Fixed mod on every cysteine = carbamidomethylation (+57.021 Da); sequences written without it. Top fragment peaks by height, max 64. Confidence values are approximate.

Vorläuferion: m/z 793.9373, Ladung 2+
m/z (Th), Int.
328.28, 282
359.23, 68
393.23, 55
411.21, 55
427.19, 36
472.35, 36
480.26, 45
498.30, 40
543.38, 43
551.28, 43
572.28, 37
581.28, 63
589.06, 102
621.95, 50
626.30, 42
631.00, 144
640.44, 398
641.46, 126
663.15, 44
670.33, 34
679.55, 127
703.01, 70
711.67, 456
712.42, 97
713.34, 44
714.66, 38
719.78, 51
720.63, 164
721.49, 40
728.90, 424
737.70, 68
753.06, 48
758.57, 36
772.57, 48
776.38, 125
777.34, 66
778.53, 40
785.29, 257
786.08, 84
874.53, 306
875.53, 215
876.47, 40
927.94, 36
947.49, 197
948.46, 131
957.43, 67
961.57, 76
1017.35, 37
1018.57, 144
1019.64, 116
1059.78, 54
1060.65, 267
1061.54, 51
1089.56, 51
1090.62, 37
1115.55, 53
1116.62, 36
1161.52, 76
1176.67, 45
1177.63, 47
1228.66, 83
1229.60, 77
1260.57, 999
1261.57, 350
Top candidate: [-17.0265]-QLSVSAGSPHPAIARL - high, 99%
Modified residues: cyclisation to pyroglutamate on the N-terminus
Formula: C70H115N21O21
Calculated monoisotopic mass: 1585.8576 Da
Matched intensity: 35%
Cleavages seen: 9 of 15
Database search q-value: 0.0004
Residues the ladder does not order: Q1-V4, P9-H10, A14-L16
Interpreted peaks:
640.44 → y6+
874.53 → y8+
875.53 → y8+ 13C
947.49 → b10+
1018.57 → y10+
948.46 → b10+ 13C
641.46 → y6+ 13C
1019.64 → y10+ 13C
589.06 → y12++
1228.66 → b13+
1229.60 → b13+ 13C
961.57 → y9+
359.23 → y3+
411.21 → b4+
393.23 → b4-H2O+
1115.55 → b12+
1089.56 → y11+
1176.67 → y12+
480.26 → b5-H2O+
713.34 → b8+
543.38 → y5+
551.28 → b6-H2O+
626.30 → b7+
498.30 → b5+
1090.62 → y11+ 13C
1116.62 → b12+ 13C
472.35 → y4+

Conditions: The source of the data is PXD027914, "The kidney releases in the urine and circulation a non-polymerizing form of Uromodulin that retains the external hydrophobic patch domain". Organism(s): Homo sapiens. For digestion, chymotrypsin was used. Fragmentation method: CID. Fragment tolerance: 0.5 m/z.